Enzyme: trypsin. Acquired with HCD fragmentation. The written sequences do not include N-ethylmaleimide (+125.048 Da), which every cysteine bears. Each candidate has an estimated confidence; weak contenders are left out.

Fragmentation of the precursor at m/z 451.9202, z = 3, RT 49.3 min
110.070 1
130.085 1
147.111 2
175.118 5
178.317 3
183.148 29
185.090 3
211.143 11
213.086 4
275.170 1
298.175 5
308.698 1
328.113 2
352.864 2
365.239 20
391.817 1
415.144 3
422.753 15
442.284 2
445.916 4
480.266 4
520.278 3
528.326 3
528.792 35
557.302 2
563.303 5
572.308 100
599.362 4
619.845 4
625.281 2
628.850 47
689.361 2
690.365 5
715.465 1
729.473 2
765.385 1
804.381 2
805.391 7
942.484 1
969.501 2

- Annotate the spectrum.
  y1 175.118, y5++ 308.698, y6 729.473, y6++ 365.239, y7++ 422.753, y8++ 480.266, y9++ 528.792, y9+++ 352.864, y10++ 572.308, y11++ 628.850, b2 211.143, b3 298.175, b6 625.281, y4-NH3 528.326, y5-NH3 599.362, y9-NH3++ 520.278, y10-H2O++ 563.303, y11-H2O++ 619.845, a2 183.148, p-H2O+++ 445.916, int. SP 185.090, int. PD 213.086, int. PDD 328.113, int. SPDD 415.144

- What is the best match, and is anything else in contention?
  PLSPDDIATLRR, almost certain, 99%